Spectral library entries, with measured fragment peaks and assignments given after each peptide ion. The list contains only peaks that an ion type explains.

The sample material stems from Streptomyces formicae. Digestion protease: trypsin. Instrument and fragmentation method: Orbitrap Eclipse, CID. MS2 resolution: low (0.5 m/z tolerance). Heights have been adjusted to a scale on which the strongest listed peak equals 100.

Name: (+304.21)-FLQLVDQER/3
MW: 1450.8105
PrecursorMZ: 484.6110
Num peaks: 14
286.16 10 y2-H2O
323.62 21 y5^2
380.19 7 y6^2
403.73 62 b4^2
453.26 100 b5^2
547.25 76 y4
548.18 23 y4 iso1
565.34 11 b2
646.32 51 y5
647.28 9 y5 iso1
693.42 29 b3
759.39 16 y6
760.38 4 y6 iso1
806.62 10 b4
Estimated probability: 98%

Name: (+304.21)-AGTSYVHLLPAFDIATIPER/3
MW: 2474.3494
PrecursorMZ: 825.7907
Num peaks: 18
401.22 8 y3
497.27 5 y4-NH3
510.71 67 b7^2
567.29 81 y10^2 or b8^2
623.84 72 b9^2
766.50 5 b5-H2O
784.43 8 b5
785.43 5 b5 iso1
883.49 32 b6
884.55 19 b6 iso1
914.44 4 y8
1029.53 13 b17-H2O^2 or b17-NH3^2
1061.48 4 y9
1133.63 5 b8
1229.65 100 y11
1342.73 14 y12
1343.71 24 b10
1344.62 5 b10 iso1
Estimated probability: 99%

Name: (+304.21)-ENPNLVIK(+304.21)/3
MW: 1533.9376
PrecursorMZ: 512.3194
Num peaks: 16
436.71 38 b5^2
451.26 39 y1
477.70 11 b6-H2O^2 or b6-NH3^2
486.25 100 b6^2
494.24 7 y6^2
506.29 15 precursor-H2O^3
542.95 51 b7^2
546.35 2 y2-H2O
548.27 3 b2
564.38 59 y2
565.36 12 y2 iso1
663.46 9 y3
664.35 3 y3 iso1
759.37 3 b4
872.60 5 b5
873.51 2 b5 iso1
Estimated probability: 99%

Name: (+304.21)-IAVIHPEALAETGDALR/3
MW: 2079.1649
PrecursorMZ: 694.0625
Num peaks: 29
359.18 22 y3
419.77 43 b5^2
489.24 12 b2
531.28 16 y5
532.75 27 b7^2
568.31 42 b8^2
588.37 49 b3
621.78 78 y12^2
624.85 34 b9^2
632.30 24 y6
660.40 21 b10^2
701.48 87 b4
702.59 12 b4 iso1
724.89 16 b11^2
761.36 29 y7
766.44 30 b12-H2O^2
775.38 12 b12^2
810.52 19 a5
832.38 53 y8
833.35 12 y8 iso1
838.54 81 b5
839.51 28 b5 iso1
861.44 31 b14^2
897.08 10 b15^2
945.50 24 y9
1016.52 25 y10
1017.61 13 y10 iso1
1242.59 100 y12
1243.62 43 y12 iso1
Estimated probability: 99%